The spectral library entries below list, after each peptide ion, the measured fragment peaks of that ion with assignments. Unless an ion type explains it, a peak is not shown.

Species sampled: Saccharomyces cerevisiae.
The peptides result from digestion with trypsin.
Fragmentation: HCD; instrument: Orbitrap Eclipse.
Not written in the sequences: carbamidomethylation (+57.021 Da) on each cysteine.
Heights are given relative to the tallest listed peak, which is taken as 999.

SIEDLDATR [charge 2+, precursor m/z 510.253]
[173.128,999] [a2]
[201.124,217] [b2]
[347.201,134] [y3]
[575.311,191] [y5]
[690.349,362] [y6]
[819.382,987] [y7]
Estimated confidence: very high, 99%